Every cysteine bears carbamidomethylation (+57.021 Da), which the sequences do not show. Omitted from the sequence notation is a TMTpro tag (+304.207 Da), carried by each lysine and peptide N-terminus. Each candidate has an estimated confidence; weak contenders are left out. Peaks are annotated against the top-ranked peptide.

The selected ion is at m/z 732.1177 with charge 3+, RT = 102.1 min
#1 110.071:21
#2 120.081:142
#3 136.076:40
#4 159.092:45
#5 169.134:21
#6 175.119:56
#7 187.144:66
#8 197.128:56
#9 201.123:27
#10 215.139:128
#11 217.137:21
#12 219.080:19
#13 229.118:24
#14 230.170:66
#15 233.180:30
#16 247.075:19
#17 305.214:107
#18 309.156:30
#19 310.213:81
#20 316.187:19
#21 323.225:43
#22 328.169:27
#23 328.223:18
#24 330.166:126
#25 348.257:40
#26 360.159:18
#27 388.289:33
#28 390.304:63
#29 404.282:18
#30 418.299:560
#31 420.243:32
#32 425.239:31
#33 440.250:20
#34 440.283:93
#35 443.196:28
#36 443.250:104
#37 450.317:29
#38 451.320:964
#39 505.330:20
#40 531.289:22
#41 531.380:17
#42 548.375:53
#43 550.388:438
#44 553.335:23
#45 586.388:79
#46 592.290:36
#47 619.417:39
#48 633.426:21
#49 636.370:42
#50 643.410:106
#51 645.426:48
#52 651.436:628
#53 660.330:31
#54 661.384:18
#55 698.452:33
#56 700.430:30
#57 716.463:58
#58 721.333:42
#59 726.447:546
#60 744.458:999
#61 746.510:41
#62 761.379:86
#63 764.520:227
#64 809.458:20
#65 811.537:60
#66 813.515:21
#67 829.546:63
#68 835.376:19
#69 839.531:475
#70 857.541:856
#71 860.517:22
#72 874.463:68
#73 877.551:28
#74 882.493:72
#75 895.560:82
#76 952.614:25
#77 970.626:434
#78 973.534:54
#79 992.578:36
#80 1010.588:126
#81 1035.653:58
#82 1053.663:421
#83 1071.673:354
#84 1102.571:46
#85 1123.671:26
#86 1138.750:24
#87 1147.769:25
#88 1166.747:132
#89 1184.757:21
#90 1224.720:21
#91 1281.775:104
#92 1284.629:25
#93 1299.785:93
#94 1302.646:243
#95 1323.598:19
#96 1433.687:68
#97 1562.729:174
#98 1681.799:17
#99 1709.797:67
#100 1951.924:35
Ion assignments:
mz,ion
744.458,b5
451.320,y1
857.541,b6
651.436,y3
418.299,b1
726.447,precursor-NH3+++
839.531,b6-H2O
550.388,y2
970.626,b7
1053.663,b8-H2O
1071.673,b8
764.520,y4
1166.747,b9-H2O
215.139,internal TI
330.166,internal TLD
1010.588,y6
305.214,tag ion
643.410,b4
1281.775,b10-H2O
443.250,internal LTLD
1299.785,b10
895.560,y5
310.213,internal TIL-H2O
586.388,b3
187.144,internal TI-CO
390.304,a1
829.546,a6
716.463,a5
197.128,internal TI-H2O
746.510,y4-H2O
992.578,y6-H2O
877.551,y5-H2O
201.123,internal TV
1123.671,y7
952.614,b7-H2O
229.118,internal LD
553.335,y7-H2O++
1184.757,b9
633.426,y3-H2O
1224.720,y8
440.250,internal PAGTI
247.075,internal DM
219.080,internal DM-CO
328.223,internal TIL
360.159,internal LDM
Leading candidate: IPAGTILTLDMLTVK (99%)
Modifications: only the fixed ones; Molecular formula: C88[13C]14H178N18[15N]4O27S; Error: +0.4 ppm; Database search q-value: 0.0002; Residues the ladder does not order: P2-A3

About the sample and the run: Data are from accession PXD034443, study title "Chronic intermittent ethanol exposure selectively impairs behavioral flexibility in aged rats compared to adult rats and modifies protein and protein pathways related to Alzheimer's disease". Sample species: Rattus norvegicus. Experimental condition: material: hippocampus; time: young adult (8 weeks old at start); tmt mix: ethanol gavage and water gavage rats; fraction: 22. Protease: trypsin. The instrument in this experiment was Q Exactive HF.